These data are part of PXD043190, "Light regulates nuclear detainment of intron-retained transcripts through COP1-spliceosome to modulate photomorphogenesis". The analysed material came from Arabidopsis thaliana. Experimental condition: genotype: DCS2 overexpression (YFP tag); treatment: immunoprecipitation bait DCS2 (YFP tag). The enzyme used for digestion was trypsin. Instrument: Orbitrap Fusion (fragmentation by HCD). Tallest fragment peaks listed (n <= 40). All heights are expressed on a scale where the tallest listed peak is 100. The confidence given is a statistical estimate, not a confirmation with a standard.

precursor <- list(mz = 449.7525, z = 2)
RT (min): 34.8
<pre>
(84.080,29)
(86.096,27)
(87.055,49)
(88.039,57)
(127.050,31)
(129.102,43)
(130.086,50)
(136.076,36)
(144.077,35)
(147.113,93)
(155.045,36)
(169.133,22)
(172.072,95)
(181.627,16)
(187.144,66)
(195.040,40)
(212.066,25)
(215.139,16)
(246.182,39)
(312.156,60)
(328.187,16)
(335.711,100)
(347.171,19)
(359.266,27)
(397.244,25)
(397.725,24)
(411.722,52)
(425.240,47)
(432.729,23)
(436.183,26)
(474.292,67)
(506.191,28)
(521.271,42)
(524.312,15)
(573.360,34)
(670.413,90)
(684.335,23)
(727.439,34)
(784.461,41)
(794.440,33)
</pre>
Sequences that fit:
#1 NGGPVDIVK - very strong
Mods: none; Mass error: -1.7 ppm; Bonds covered: 8 of 8
Fragment annotation: 147.113 y1 +K, 246.182 y2 +V, 359.266 y3 +I, 474.292 y4 +D, 573.360 y5 +V, 670.413 y6 +P, 335.711 y6^2, 727.439 y7 +G, 784.461 y8 +G, 172.072 b2 +NG, 129.102 y1-H2O, 130.086 y1-NH3, 155.045 b2-NH3, 212.066 b3-NH3, 87.055 a1, 144.077 a2, 312.156 PVD internal, 328.187 VDI internal, 425.240 PVDI internal, 524.312 PVDIV internal, 84.080 Imm-K-NH3, 86.096 Imm-L/I, 88.039 Imm-D